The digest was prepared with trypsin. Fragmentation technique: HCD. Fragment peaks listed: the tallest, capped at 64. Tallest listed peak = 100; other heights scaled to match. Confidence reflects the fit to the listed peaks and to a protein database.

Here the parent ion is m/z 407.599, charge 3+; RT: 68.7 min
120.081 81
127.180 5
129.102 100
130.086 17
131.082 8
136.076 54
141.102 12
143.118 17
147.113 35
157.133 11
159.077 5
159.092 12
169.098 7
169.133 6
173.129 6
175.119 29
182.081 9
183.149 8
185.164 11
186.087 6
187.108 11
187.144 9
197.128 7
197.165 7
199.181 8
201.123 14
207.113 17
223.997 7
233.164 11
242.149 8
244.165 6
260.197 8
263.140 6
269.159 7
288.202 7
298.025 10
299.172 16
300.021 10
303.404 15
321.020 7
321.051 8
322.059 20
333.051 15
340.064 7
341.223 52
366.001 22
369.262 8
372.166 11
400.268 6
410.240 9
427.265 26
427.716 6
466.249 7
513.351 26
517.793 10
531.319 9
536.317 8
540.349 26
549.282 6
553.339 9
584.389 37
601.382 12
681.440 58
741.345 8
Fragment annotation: 147.113 (y1 +K), 244.165 (y2 +P), 400.268 (y3 +R), 513.351 (y4 +L), 584.389 (y5 +A), 681.440 (y6 +P), 341.223 (y6(2+)), 427.265 (b4), 540.349 (b5 +L), 129.102 (y1-H2O), 130.086 (y1-NH3), 410.240 (b4-NH3), 299.172 (internal LQG)
Plausible peptides:
* KLQGLPALRPK | almost certain, 99%
PTMs: none; Monoisotopic mass: 1219.7765 Da; Order taken from the database: K1-G4